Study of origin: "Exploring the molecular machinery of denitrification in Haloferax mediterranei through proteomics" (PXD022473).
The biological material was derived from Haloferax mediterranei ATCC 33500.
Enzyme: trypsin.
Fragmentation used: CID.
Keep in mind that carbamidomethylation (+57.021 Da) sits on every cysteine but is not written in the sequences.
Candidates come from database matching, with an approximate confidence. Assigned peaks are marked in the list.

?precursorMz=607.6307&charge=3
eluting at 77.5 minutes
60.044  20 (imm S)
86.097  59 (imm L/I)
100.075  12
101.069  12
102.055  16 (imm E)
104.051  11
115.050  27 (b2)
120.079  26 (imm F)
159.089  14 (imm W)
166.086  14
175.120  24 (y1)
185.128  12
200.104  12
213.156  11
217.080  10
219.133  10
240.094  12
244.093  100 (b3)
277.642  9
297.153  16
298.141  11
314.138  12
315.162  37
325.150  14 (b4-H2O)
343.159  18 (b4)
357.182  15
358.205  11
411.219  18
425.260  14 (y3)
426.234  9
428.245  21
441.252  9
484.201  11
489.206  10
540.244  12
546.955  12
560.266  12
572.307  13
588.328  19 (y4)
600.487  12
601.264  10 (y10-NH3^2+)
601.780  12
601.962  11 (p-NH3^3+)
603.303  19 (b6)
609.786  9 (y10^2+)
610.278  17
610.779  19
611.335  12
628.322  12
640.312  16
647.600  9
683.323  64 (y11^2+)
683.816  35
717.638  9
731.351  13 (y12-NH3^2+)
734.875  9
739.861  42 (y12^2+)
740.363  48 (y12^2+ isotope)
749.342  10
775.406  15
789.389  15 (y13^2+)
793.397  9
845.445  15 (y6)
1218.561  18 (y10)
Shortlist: {"GGEVLFSGNDAWYHLR": "very strong, 99%"}
Modified residues: none
Precursor error: +3.3 ppm
Intensity explained: 53%
Backbone bonds with an ion: 9 of 15
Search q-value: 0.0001
Protein's organism: Haloferax mediterranei
Observed mass: 1819.870 Da
Stretches of unproven order: S7-D10, A11-W12, H14-L15